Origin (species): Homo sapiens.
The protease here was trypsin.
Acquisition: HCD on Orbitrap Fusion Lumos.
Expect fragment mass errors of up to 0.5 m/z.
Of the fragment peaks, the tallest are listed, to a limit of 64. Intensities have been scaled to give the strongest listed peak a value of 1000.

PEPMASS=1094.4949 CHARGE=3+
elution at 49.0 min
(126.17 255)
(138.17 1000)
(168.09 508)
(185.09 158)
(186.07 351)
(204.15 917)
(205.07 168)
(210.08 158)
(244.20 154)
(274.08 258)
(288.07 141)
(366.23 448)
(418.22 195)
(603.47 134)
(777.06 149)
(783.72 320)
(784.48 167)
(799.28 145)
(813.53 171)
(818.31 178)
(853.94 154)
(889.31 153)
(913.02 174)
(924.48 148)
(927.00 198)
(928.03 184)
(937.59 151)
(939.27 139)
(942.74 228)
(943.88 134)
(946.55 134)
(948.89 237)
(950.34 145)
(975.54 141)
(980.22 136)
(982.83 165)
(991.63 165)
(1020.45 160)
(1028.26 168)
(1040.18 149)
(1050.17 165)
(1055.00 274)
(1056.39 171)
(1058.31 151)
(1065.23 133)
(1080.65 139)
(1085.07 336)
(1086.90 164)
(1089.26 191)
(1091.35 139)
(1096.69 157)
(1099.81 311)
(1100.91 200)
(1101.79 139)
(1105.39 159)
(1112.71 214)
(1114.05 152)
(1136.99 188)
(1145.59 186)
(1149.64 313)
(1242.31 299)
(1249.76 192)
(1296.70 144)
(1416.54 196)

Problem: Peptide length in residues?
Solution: The peptide has 28 residues.

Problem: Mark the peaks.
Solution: 418.22 is y(4), 1112.71 is y(10), 1249.76 is y(11) +H, 927.00 is y(16)^2+, 991.63 is y(17)^2+ +E, 1099.81 is y(19)^2+ +SE, 1242.31 is y(21)^2+ +WV, 1416.54 is y(24)^2+ +GYQ, 185.09 is b(2) +SP, 288.07 is b(3) +C, 799.28 is b(7), 783.72 is b(13)^2+, 913.02 is b(15)^2+ +EE

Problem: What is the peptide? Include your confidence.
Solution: SPCYGYQWVSEEHEEAHHTAYLVFSPSK, probability 99%

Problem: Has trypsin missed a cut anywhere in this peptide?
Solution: Count: 0.

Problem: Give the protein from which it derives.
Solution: Alpha-2-macroglobulin (A2M, P01023), residues 429 to 456.

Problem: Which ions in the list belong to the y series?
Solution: y4, y10, y11, y16, y17, y19, y21 and y24.

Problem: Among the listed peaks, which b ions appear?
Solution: b2, b3, b7, b13 and b15.